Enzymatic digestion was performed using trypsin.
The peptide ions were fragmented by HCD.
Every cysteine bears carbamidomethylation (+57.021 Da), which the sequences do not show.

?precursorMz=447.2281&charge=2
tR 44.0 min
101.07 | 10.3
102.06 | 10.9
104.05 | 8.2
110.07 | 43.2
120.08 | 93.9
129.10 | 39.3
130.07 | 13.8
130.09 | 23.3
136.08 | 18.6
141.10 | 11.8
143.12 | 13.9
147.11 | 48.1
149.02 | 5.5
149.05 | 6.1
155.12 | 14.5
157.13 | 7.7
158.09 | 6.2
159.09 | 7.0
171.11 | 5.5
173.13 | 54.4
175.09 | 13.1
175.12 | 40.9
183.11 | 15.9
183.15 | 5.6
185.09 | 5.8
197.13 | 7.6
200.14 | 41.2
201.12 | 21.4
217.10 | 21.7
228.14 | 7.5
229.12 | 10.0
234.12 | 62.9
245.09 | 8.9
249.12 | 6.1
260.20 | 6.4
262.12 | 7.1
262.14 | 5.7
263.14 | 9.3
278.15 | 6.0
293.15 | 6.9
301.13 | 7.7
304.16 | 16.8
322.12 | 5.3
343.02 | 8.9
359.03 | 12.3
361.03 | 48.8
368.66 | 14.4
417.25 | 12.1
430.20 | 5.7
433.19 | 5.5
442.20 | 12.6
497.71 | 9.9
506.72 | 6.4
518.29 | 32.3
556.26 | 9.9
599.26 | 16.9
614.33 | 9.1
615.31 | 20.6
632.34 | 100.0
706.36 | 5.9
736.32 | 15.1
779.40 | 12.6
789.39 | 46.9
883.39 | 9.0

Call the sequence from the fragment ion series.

Precursor at m/z 447.2281 and 2+, hence neutral mass 892.442 Da.

The y series is read from the C-terminus and starts from water plus a proton (19.018):
y1 175.12: +156.10 = R
y2 304.16: +129.04 = E
y3 417.25: +113.09 = L/I
y4 518.29: +101.04 = T
y5 632.34: +114.05 = N
y6 779.40: +147.06 = F
Between the last y ion and the whole peptide (MH+): 114.05 = N

NFNTIER, calculated mass 892.440 Da, is the peptide that was matched. Telling L from I takes more than these masses.

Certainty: secure, 99%
Fragment annotation:
175.12: y1
304.16: y2
417.25: y3
518.29: y4
632.34: y5
779.40: y6
262.12: b2
158.09: y1-NH3
614.33: y5-H2O
615.31: y5-NH3
245.09: b2-NH3
234.12: a2
102.06: imm. E
120.08: imm. F